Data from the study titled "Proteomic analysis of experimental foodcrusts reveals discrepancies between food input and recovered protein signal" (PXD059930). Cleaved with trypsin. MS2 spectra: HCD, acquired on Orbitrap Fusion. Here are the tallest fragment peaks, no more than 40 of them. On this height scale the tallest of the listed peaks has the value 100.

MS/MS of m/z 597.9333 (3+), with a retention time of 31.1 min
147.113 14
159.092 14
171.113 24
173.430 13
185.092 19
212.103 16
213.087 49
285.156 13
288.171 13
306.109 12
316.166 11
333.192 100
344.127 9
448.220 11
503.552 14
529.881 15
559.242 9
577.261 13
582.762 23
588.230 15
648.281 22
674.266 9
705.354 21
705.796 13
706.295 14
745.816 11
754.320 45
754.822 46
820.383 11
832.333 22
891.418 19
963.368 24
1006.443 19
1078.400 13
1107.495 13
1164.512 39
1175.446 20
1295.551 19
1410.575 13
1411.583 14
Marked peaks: 333.192 = y2, 213.087 = int. PD, 754.822 = y13^2+ isotope, 754.320 = y13^2+, 1164.512 = y10, 171.113 = b2, 582.762 = y10^2+, 648.281 = y11^2+, 705.354 = y5, 1006.443 = y8, 891.418 = y7, 1295.551 = y11, 185.092 = int. PD-CO, 212.103 = int. NP, 706.295 = y12^2+ isotope, 1411.583 = y12 isotope, 159.092 = W immonium, 147.113 = y1, 577.261 = y4, 285.156 = b3, 705.796 = y12^2+, 1410.575 = y12, 1107.495 = y9, 820.383 = y6, 316.166 = y2-NH3, 448.220 = y3, 344.127 = int. PDM
Possible peptides:
  GLNPDMGTDADKEDWK, probability 0.99
Modifications: none; Formula: C75H114N20O29S; Theoretical neutral mass: 1790.7781 Da; Precursor error: -0.0 ppm; Intensity explained: 77%; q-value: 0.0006; Protein: L-lactate dehydrogenase (LOC106573043, A0A1S3MJX7); Position in protein: 213-228; Observed mass: 1790.778 Da; Residues the ladder does not order: G1-L2